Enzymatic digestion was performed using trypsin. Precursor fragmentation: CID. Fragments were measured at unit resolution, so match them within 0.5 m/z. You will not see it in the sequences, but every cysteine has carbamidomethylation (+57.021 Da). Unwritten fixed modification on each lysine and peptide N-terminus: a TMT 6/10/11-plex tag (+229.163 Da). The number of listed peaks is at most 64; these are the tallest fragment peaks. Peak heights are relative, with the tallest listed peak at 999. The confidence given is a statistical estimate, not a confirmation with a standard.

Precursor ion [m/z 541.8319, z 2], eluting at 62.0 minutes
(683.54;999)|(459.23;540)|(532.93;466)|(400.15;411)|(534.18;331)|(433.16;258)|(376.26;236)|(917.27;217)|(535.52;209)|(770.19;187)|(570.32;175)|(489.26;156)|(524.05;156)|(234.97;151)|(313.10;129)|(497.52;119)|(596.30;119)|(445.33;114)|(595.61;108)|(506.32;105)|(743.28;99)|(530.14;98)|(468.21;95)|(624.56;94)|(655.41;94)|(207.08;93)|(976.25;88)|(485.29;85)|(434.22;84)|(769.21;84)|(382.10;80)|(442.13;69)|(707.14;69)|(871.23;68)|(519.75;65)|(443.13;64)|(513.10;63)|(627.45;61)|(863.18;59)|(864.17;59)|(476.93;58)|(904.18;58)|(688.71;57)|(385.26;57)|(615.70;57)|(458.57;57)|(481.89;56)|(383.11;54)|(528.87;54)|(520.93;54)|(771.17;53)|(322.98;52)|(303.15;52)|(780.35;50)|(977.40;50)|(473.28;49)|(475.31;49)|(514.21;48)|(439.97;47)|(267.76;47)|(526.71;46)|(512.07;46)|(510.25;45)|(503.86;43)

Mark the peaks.
* 303.15 = y2
* 382.10 = y3-H2O
* 400.15 = y3
* 459.23 = b6 2+
* 513.10 = y4
* 532.93 = parent-H2O 2+
* 570.32 = b3
* 655.41 = a4
* 683.54 = b4
* 780.35 = b5

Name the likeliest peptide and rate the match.
LVQIPHF
How sure: good, 95%
Lower-ranked matches: nothing close

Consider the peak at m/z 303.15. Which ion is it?
It is y2 at m/z 303.15: the last 2 residues (HF), charge 1+.

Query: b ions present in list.
b3, b4, b5 and b6.